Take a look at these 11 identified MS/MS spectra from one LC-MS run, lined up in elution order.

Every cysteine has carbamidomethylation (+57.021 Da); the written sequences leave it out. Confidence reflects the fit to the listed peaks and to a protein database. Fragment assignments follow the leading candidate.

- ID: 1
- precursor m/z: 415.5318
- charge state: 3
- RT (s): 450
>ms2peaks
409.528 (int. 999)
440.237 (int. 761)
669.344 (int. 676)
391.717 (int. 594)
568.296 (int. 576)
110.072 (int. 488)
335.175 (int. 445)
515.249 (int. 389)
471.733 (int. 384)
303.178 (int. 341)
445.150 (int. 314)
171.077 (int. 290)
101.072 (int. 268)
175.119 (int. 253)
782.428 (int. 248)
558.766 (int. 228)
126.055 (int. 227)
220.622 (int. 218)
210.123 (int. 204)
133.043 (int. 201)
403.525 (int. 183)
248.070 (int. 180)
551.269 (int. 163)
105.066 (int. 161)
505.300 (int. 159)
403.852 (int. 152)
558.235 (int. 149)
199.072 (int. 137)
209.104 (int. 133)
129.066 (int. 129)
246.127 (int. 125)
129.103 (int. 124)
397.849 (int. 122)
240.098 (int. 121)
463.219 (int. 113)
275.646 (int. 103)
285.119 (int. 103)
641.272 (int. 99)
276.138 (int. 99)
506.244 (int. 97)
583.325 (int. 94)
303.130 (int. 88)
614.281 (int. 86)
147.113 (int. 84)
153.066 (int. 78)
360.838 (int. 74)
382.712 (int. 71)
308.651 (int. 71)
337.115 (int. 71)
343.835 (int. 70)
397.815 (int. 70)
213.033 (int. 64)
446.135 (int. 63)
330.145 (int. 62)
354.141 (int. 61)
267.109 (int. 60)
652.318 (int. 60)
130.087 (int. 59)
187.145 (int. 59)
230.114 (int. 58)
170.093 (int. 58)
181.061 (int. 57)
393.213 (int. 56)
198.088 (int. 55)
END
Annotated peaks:
175.12,y1+ +R
303.18,y2+ +Q
440.24,y3+ +H
220.62,y3++
568.30,y4+ +Q
669.34,y5+ +T
335.18,y5++
782.43,y6+ +L
391.72,y6++
471.73,y7++ +C
515.25,y8++ +S
343.84,y8+++
558.77,y9++ +S
303.13,b3+ +QSS
551.27,y4-NH3+
276.14,y4-NH3++
652.32,y5-NH3+
382.71,y6-H2O++
463.22,y7-NH3++
506.24,y8-H2O++
198.09,b2-H2O+
199.07,b2-NH3+
285.12,b3-H2O+
445.15,b4-H2O+
446.14,b4-NH3+
558.24,b5-H2O+
101.07,a1+
409.53,precursor-H2O+++
230.11,internal TQ
248.07,internal SC
110.07,imm(H)
133.04,imm(C(cam))
Putative peptide: QSSCLTQHQR
Assignment confidence: very strong, 99%
Other candidates: n/a

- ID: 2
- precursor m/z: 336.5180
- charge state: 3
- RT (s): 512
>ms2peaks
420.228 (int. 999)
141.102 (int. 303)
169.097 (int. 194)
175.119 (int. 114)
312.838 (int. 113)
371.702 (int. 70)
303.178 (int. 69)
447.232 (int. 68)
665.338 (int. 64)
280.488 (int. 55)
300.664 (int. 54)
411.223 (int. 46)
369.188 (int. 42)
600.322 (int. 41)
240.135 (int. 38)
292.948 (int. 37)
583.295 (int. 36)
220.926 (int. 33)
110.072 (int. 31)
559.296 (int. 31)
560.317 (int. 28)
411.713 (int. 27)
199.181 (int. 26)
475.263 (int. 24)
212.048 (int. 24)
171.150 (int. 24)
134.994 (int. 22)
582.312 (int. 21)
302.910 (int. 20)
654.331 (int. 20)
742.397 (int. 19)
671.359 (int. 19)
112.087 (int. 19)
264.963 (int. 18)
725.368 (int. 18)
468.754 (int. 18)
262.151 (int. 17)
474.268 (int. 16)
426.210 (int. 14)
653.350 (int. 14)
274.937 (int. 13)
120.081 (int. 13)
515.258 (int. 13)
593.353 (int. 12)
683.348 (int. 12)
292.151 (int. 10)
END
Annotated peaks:
175.12,y1+ +R
600.32,y5+
300.66,y5++
671.36,y6+ +A
742.40,y7+ +A
371.70,y7++
420.23,y8++ +P
280.49,y8+++
468.75,y9++ +P
312.84,y9+++
169.10,b2+ +AP
582.31,y5-H2O+
583.30,y5-NH3+
292.15,y5-NH3++
653.35,y6-H2O+
654.33,y6-NH3+
725.37,y7-NH3+
411.22,y8-H2O++
411.71,y8-NH3++
141.10,a2+
240.14,internal PAA
426.21,internal PGRD
112.09,imm(R-NH3)
Putative peptide: APPAAPGRDR
Assignment confidence: very strong, 99%
Other candidates: n/a

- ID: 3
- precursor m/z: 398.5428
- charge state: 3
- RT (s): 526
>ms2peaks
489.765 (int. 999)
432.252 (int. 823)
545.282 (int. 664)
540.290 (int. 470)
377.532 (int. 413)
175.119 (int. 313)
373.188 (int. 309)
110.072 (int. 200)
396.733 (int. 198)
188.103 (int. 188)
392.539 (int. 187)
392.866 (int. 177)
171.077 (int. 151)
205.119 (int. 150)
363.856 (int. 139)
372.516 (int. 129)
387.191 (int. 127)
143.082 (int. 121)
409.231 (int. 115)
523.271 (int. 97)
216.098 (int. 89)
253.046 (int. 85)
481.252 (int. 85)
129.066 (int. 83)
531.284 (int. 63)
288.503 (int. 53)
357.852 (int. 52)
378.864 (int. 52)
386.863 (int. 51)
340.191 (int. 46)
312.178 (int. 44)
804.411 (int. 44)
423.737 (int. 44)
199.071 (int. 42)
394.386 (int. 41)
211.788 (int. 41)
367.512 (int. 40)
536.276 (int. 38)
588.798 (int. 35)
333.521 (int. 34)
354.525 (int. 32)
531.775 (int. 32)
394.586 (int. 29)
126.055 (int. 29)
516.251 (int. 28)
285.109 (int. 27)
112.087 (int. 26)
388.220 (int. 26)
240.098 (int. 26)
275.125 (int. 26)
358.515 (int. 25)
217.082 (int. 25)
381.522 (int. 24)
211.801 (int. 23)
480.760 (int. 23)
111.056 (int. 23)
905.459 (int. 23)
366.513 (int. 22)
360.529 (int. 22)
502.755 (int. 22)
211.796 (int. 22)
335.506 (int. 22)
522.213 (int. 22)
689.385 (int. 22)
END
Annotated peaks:
175.12,y1+ +R
312.18,y2+ +H
409.23,y3+ +P
205.12,y3++
523.27,y4+ +N
340.19,y5++ +R
396.73,y6++ +L
432.25,y7++ +A
288.50,y7+++
489.77,y8++ +D
540.29,y9++ +T
360.53,y9+++
216.10,b2+ +NT
388.22,y6-NH3++
423.74,y7-NH3++
480.76,y8-H2O++
481.25,y8-NH3++
531.28,y9-H2O++
531.78,y9-NH3++
199.07,b2-NH3+
188.10,a2+
392.54,precursor-H2O+++
392.87,precursor-NH3+++
217.08,internal TD
110.07,imm(H)
112.09,imm(R-NH3)
Putative peptide: NTDALRNPHR
Assignment confidence: very strong, 99%
Other candidates: n/a

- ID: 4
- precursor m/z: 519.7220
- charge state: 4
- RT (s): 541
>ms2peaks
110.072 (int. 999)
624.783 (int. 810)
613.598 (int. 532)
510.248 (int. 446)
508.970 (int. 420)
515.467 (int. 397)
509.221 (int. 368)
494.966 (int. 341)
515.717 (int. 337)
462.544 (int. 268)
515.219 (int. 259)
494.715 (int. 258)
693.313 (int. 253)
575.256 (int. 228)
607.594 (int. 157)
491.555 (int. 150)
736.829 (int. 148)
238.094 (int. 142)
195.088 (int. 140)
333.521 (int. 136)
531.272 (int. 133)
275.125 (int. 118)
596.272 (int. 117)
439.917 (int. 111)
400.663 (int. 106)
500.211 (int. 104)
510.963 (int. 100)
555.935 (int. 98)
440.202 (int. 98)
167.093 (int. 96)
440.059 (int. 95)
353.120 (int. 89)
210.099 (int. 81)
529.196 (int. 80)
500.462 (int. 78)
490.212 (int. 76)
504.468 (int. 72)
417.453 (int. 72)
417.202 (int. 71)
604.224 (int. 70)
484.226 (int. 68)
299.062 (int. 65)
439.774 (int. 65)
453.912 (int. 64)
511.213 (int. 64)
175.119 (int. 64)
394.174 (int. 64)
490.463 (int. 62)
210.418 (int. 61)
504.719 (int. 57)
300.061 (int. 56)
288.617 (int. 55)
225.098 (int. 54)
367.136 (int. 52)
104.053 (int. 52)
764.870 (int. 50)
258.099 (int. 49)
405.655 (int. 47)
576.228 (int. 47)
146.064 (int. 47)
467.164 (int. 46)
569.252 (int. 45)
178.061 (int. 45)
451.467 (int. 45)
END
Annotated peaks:
175.12,y1+ +R
531.27,y4+ +PVC
510.25,y8++
596.27,y10++ +GD
624.78,y11++ +G
693.31,y12++ +H
462.54,y12+++
736.83,y13++ +S
491.56,y13+++
575.26,y16+++ +GGH
613.60,y17+++ +D
494.72,y18++++ +H
238.09,b2+ +(carb)-GH
353.12,b3+ +D
467.16,b5+ +GG
604.22,b6+ +H
529.20,b11++
405.66,b8-H2O++
210.10,a2+
576.23,a6+
515.22,precursor-H2O++++
515.47,precursor-NH3++++
167.09,internal GH-CO
195.09,internal GH
225.10,internal HS
367.14,internal HDGG
104.05,imm(M)
110.07,imm(H)
494.97,y18++++ 13C
515.72,precursor-NH3++++ 13C
Putative peptide: (carb)-GHDGGHSHGGDMSNRPVCR
Assignment confidence: very strong, 99%
Other candidates: n/a

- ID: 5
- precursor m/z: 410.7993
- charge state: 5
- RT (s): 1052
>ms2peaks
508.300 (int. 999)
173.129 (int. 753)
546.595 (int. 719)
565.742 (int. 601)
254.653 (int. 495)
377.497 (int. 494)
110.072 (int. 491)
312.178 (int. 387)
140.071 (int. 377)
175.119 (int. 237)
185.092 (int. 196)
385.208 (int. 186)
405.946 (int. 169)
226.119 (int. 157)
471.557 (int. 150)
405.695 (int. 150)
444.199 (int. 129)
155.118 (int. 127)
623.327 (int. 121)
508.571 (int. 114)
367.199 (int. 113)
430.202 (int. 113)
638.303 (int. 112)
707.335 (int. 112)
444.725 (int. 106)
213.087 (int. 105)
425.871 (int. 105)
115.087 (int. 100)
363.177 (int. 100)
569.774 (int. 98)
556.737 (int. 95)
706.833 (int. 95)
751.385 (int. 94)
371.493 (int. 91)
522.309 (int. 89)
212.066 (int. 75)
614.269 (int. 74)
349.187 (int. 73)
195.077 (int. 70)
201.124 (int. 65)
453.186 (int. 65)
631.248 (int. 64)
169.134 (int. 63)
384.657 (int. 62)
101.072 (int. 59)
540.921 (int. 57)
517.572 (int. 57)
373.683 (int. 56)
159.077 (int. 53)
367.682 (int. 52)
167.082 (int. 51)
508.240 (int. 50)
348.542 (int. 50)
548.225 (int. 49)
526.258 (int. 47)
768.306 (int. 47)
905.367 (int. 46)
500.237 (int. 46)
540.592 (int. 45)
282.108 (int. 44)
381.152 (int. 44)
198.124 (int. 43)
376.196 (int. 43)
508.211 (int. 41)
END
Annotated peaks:
175.12,y1+ +R
312.18,y2+ +H
508.30,y4+ +PV
254.65,y4++
623.33,y5+ +D
751.39,y6+ +Q
376.20,y6++
444.73,y7++ +H
526.26,y8++ +Y
569.77,y9++ +S
425.87,y10+++ +H
706.83,y11++ +H
471.56,y11+++
546.60,y13+++ +PQ
213.09,b2+ +(pyro)-QT
500.24,b9++
367.68,y6-NH3++
195.08,b2-H2O+
282.11,b3-H2O+
185.09,a2+
173.13,internal SI-CO
198.12,internal PQ-CO
201.12,internal SI
226.12,internal PQ
363.18,internal PQH
381.15,internal HQD
101.07,imm(Q)
110.07,imm(H)
707.34,y11++ 13C
Putative peptide: (pyro)-QTSIPQHHSYHQDPVHR
Assignment confidence: very strong, 99%
Other candidates: n/a

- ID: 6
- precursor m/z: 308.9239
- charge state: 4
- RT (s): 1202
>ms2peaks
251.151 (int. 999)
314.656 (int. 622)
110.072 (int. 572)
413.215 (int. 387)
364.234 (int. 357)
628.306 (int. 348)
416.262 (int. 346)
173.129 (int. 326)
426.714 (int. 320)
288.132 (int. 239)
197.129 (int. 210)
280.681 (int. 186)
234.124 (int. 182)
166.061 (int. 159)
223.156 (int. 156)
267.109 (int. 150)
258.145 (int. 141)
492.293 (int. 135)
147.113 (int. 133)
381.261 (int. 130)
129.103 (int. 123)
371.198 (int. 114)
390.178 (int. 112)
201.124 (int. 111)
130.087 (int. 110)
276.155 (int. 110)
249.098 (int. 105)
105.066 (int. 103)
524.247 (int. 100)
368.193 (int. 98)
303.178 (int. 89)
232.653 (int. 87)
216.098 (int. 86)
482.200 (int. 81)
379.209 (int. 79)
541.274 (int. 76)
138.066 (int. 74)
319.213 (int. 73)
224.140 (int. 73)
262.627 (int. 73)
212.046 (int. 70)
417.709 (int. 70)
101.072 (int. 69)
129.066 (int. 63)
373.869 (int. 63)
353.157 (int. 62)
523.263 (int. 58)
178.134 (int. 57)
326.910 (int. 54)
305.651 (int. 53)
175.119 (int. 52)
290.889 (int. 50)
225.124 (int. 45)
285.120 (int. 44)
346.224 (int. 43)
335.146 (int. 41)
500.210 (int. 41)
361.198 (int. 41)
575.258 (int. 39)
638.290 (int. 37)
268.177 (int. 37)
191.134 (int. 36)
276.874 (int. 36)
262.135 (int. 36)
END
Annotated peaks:
147.11,y1+ +K
276.16,y2+ +E
413.22,y3+ +H
541.27,y4+ +Q
628.31,y5+ +S
314.66,y5++
371.20,y6++ +L
373.87,y9+++ +HLQ
251.15,b2+ +LH
364.23,b3+ +L
492.29,b4+ +Q
129.10,y1-H2O+
130.09,y1-NH3+
258.15,y2-H2O+
523.26,y4-H2O+
524.25,y4-NH3+
262.14,y4-H2O++
262.63,y4-NH3++
305.65,y5-H2O++
426.71,y7-NH3++
346.22,b3-H2O+
223.16,a2+
173.13,internal LS-CO
201.12,internal LS
216.10,internal SQ
249.10,internal HE-H2O
267.11,internal HE
335.15,internal SQH-H2O
353.16,internal SQH
379.21,internal HLQ
482.20,internal SQHE
101.07,imm(Q)
110.07,imm(H)
Putative peptide: LHLQLSQHEK
Assignment confidence: very strong, 99%
Other candidates: n/a

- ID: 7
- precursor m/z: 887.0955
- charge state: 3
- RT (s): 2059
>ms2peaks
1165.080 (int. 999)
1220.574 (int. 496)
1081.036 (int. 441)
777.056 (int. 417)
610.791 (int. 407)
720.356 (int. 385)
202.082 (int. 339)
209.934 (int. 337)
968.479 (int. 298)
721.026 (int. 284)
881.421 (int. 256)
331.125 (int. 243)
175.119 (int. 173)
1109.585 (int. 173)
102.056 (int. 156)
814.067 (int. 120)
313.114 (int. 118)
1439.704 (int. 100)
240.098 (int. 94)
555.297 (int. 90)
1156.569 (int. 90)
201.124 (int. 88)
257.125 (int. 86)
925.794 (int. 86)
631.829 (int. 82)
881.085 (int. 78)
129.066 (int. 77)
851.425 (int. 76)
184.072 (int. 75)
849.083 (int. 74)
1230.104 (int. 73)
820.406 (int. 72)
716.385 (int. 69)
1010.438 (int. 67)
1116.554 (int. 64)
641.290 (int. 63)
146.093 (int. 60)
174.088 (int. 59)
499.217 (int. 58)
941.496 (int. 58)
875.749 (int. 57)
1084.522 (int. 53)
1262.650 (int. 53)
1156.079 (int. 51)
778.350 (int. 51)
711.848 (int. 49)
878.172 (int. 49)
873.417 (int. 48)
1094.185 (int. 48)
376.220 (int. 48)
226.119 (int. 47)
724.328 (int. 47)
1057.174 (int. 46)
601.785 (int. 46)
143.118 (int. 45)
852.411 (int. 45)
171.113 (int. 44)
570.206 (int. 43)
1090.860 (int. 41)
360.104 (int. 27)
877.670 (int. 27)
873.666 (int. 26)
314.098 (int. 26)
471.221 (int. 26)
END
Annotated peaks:
175.12,y1+ +R
641.29,y5+
778.35,y6+ +H
1010.44,y8+ +TM
1220.57,y10+ +PL
610.79,y10++
851.43,y14++
968.48,y16++ +PH
1081.04,y18++ +PQ
1116.55,y19++ +A
1165.08,y20++ +P
777.06,y20+++
849.08,y22+++ +SE
202.08,b2+ +NS
331.13,b3+ +E
499.22,b5+ +PA
724.33,b7+ +PQ
1439.70,b13+
720.36,b13++
601.79,y10-H2O++
1156.08,y20-H2O++
1156.57,y20-NH3++
184.07,b2-H2O+
313.11,b3-H2O+
314.10,b3-NH3+
711.85,b13-NH3++
174.09,a2+
471.22,a5+
881.09,precursor-H2O+++
881.42,precursor-NH3+++
226.12,internal PQ
716.39,internal PHRPLD
102.06,imm(E)
Putative peptide: NSEPAPQPHRPLDPLTMHSTYDR
Assignment confidence: very strong, 99%
Other candidates: n/a

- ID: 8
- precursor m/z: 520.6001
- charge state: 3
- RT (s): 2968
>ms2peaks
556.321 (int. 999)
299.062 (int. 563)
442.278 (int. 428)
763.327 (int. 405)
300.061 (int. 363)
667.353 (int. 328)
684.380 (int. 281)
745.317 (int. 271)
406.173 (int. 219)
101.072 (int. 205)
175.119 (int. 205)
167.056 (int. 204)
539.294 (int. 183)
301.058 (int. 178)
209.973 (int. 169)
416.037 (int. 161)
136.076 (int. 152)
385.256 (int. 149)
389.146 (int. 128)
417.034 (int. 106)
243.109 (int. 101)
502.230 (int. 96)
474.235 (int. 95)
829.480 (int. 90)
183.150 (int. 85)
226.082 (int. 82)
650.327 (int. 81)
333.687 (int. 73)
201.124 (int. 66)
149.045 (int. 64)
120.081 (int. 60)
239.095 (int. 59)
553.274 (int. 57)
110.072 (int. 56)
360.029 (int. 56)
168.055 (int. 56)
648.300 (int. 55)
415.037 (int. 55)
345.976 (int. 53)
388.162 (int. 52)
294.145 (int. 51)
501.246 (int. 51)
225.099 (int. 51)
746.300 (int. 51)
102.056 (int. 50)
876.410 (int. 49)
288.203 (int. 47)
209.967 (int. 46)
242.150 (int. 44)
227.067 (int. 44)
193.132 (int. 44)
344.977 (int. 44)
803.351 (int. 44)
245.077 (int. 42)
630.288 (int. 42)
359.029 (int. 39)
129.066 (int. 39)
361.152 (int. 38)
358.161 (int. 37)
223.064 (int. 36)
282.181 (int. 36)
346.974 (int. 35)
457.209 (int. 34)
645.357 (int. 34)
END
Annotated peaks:
175.12,y1+ +R
288.20,y2+ +I
385.26,y3+ +P
193.13,y3++
442.28,y4+ +G
556.32,y5+ +N
684.38,y6+ +Q
243.11,b2+ +QN
406.17,b3+ +Y
648.30,b5+ +IE
763.33,b6+ +D
876.41,b7+ +L
539.29,y5-NH3+
667.35,y6-NH3+
225.10,b2-H2O+
226.08,b2-NH3+
388.16,b3-H2O+
389.15,b3-NH3+
501.25,b4-H2O+
502.23,b4-NH3+
630.29,b5-H2O+
745.32,b6-H2O+
746.30,b6-NH3+
101.07,a1+
227.07,internal ED-H2O
242.15,internal LQ
245.08,internal ED
358.16,internal IED
102.06,imm(E)
136.08,imm(Y)
Putative peptide: QNYIEDLQNGPIR
Assignment confidence: very strong, 99%
Other candidates: n/a

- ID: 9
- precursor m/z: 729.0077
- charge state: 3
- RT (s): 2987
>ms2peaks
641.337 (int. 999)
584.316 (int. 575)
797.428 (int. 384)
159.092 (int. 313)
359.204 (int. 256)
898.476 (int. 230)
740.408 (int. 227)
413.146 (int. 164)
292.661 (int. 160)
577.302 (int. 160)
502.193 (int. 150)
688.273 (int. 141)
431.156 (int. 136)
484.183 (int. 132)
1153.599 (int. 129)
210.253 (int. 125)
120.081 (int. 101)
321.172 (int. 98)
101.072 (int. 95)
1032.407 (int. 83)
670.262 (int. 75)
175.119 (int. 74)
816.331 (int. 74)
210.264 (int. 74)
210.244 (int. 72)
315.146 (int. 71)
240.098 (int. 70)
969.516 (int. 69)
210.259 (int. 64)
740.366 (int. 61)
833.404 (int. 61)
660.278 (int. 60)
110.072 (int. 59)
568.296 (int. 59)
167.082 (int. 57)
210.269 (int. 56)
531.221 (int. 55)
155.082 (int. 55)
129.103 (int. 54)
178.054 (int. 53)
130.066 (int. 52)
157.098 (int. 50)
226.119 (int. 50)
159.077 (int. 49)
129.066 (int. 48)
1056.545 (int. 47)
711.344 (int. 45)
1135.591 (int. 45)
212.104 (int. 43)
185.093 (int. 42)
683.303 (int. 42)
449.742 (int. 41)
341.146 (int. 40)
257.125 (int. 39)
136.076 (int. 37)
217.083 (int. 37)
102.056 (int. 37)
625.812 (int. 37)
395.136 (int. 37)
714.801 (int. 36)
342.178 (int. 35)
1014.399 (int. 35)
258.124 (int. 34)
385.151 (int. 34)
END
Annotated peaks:
175.12,y1+ +R
359.20,y3+ +PS
584.32,y5+ +PQ
292.66,y5++
641.34,y6+ +G
321.17,y6++
740.41,y7+ +V
797.43,y8+ +G
898.48,y9+ +T
449.74,y9++
969.52,y10+ +A
1056.55,y11+ +S
1153.60,y12+ +P
577.30,y12++
431.16,b3+ +EDW
502.19,b4+ +A
688.27,b5+ +W
816.33,b6+ +Q
1032.41,b8+ +TD
342.18,y3-NH3+
1135.59,y12-H2O+
568.30,y12-H2O++
625.81,y13-H2O++
740.37,y15-H2O++
833.40,y16-H2O++
413.15,b3-H2O+
484.18,b4-H2O+
670.26,b5-H2O+
1014.40,b8-H2O+
102.06,a1+
217.08,a2+
660.28,a5+
129.10,internal GV-CO
155.08,internal GP
157.10,internal GV
159.08,internal SA
167.08,internal PS-H2O
185.09,internal PS
226.12,internal PQ
258.12,internal WA
315.15,internal WQ
531.22,internal WQTD
101.07,imm(Q)
159.09,imm(W)
Putative peptide: EDWAWQTDPSATGVGPQPSR
Assignment confidence: very strong, 99%
Other candidates: n/a

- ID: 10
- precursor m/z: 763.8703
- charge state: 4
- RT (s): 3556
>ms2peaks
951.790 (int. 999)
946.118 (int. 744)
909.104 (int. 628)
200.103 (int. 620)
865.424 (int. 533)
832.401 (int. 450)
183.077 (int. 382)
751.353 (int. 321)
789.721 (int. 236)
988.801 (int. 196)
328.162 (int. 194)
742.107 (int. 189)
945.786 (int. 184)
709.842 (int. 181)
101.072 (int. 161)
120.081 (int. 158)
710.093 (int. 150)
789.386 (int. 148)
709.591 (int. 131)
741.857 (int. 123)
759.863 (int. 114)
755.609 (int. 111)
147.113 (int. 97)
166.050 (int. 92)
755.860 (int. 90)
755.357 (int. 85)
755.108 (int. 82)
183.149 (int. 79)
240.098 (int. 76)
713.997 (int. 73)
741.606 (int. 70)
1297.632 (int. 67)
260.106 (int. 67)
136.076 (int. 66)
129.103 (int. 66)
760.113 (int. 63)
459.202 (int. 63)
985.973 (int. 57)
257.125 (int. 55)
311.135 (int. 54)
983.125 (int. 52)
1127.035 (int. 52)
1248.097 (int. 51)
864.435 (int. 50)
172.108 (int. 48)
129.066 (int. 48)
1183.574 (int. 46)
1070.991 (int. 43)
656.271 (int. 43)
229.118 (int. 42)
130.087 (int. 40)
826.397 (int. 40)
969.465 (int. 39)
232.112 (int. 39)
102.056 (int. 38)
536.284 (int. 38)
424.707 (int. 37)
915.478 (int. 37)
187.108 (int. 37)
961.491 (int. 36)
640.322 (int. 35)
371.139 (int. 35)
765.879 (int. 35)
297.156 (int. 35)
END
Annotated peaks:
147.11,y1+ +K
656.27,y5+
969.47,y15++
714.00,y17+++ +SD
1127.04,y18++ +L
1183.57,y19++ +I
789.39,y19+++
1248.10,y20++ +E
832.40,y20+++
1297.63,y21++ +V
865.42,y21+++
909.10,y22+++ +M
951.79,y23+++ +Q
200.10,b2+ +AQ
328.16,b3+ +Q
459.20,b4+ +M
129.10,y1-H2O+
130.09,y1-NH3+
183.08,b2-NH3+
311.14,b3-NH3+
172.11,a2+
229.12,internal VE
232.11,internal QM-CO
257.13,internal QQ
260.11,internal QM
101.07,imm(Q)
102.06,imm(E)
136.08,imm(Y)
789.72,y19+++ 13C
Putative peptide: AQQMVEILSDENRNLRQELEGCYEK
Assignment confidence: strong, 90%
Other candidates: n/a

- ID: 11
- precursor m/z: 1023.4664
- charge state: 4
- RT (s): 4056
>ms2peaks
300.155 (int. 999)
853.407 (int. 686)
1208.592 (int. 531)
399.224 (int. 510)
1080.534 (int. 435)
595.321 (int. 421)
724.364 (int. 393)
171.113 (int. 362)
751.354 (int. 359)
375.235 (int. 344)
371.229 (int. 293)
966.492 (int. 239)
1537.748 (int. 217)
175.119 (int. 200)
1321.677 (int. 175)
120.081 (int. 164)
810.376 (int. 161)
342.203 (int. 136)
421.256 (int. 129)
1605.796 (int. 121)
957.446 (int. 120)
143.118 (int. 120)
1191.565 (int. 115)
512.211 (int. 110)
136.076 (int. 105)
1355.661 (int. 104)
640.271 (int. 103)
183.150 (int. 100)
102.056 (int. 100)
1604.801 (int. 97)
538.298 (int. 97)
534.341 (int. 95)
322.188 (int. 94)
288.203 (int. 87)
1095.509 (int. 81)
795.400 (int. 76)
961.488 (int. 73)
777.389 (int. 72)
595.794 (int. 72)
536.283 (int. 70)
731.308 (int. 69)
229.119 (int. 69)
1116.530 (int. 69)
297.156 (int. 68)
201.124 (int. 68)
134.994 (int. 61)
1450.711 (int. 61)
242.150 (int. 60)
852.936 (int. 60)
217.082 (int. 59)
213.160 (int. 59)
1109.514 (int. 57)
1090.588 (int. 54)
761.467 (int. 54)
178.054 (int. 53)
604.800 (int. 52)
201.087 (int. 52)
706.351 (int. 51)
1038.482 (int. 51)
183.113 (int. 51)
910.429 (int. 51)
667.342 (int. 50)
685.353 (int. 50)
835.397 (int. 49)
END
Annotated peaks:
175.12,y1+ +R
288.20,y2+ +L
375.24,y3+ +S
538.30,y4+ +Y
595.32,y5+ +G
724.36,y6+ +E
853.41,y7+ +E
966.49,y8+ +L
1080.53,y9+ +N
604.80,y10++ +Q
1321.68,y11+ +I
1450.71,y12+ +E
1537.75,y13+ +S
171.11,b2+ +VA
300.16,b3+ +E
399.22,b4+ +V
667.34,b7+ +PGN
795.40,b8+ +Q
910.43,b9+ +D
1038.48,b10+ +Q
1095.51,b11+ +G
1208.59,b12+ +L
1355.66,b13+ +F
706.35,y6-H2O+
835.40,y7-H2O+
595.79,y10-H2O++
777.39,b8-H2O+
1191.57,b12-NH3+
143.12,a2+
371.23,a4+
183.11,internal TV-H2O
201.09,internal AE
201.12,internal TV
217.08,internal N(deam)T
229.12,internal EV
242.15,internal IQ
512.21,internal PGNQD
640.27,internal PGNQDQ
102.06,imm(E)
120.08,imm(F)
136.08,imm(Y)
Putative peptide: VAEVPGNQDQGLFCEN(deam)TEGSYGTVSEIQNLEEGYSLR
Assignment confidence: strong, 85%
Other candidates: VAEVPGNQDQGLFCENTEGSYGTVSEIQNLEEGYSLR with an M+1 precursor (very weak, 10%)

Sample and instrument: Sampled organism(s): Homo sapiens. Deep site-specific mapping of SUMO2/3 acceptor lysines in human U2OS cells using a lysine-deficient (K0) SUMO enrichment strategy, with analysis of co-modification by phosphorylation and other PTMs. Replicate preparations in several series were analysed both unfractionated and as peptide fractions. Recorded for this sample: strain: U2OS; material: cells; method: Q Exactive HF; fraction: F3. Peptides were generated by digestion with trypsin. Fragmentation was done with HCD.